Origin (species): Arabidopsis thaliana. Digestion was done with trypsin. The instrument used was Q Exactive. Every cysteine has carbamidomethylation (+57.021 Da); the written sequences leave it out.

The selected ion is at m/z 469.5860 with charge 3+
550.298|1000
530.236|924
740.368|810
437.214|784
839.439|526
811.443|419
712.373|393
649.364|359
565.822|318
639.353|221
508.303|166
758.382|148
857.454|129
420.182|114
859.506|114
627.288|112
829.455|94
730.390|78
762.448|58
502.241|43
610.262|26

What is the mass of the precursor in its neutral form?
With 1.00728 as the proton mass, (m/z − 1.00728) × 3 = 1405.736 Da.

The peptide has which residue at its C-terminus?
R, arginine.

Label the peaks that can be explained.
420.182: y3-NH3; 437.214: y3; 508.303: y8²⁺; 530.236: b4-H2O; 550.298: y4; 565.822: y9²⁺; 627.288: b5-H2O; 639.353: y10²⁺; 649.364: y5; 730.390: a6; 740.368: b6-H2O; 758.382: b6; 762.448: y6; 829.455: a7; 839.439: b7-H2O; 857.454: b7; 859.506: y7

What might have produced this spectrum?
EFDRPLVIFDR (prob. 99%)

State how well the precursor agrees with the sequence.
Calc. m/z 469.5857, error +0.5 ppm.

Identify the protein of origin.
Multicopper oxidase LPR2 (LPR2, Q949X9), residues 235 to 245; the same sequence is also encoded elsewhere (other genes: 4).

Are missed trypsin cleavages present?
Count: 0.

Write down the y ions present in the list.
y3, y4, y5, y6, y7, y8, y9 and y10.